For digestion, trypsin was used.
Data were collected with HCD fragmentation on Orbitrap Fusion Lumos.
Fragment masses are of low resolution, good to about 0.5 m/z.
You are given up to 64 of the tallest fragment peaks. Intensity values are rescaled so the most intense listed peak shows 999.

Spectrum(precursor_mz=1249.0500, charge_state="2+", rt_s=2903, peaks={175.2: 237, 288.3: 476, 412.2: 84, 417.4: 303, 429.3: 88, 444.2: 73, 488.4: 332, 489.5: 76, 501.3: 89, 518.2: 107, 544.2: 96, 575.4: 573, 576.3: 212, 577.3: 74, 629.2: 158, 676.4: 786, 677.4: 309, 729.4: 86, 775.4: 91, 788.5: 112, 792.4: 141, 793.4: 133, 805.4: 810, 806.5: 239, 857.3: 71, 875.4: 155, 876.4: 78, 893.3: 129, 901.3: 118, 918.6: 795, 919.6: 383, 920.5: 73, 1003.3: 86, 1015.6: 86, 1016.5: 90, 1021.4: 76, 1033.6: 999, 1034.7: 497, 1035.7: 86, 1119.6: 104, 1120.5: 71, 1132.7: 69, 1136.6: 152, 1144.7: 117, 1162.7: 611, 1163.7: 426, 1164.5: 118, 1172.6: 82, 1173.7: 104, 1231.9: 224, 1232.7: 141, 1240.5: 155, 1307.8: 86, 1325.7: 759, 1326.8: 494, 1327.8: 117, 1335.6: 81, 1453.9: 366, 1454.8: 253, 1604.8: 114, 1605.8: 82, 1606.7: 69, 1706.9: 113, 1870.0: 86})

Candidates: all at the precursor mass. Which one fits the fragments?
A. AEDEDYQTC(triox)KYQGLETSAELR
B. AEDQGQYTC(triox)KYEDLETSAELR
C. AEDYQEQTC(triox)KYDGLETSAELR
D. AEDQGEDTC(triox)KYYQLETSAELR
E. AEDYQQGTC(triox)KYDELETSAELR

B, namely AEDQGQYTC(triox)KYEDLETSAELR. b and y ions matched: 9 for A, 20 for B, 8 for C, 10 for D and 16 for E.

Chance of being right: 0.85
Ions assigned: 175.2 [y1], 288.3 [y2], 417.4 [y3], 444.2 [b4], 488.4 [y4], 489.5 [y4 M+1], 501.3 [b5], 575.4 [y5], 576.3 [y5 M+1], 629.2 [b6], 676.4 [y6], 677.4 [y6 M+1], 775.4 [b7-NH3], 788.5 [y7-NH3], 792.4 [b7], 805.4 [y7], 806.5 [y7 M+1], 875.4 [b8-H2O], 893.3 [b8], 918.6 [y8], 919.6 [y8 M+1], 1015.6 [y9-H2O], 1016.5 [y9-NH3], 1033.6 [y9], 1034.7 [y9 M+1], 1144.7 [y10-H2O], 1162.7 [y10], 1163.7 [y10 M+1], 1172.6 [b10], 1325.7 [y11], 1326.8 [y11 M+1], 1335.6 [b11], 1453.9 [y12], 1454.8 [y12 M+1], 1604.8 [y13], 1605.8 [y13 M+1]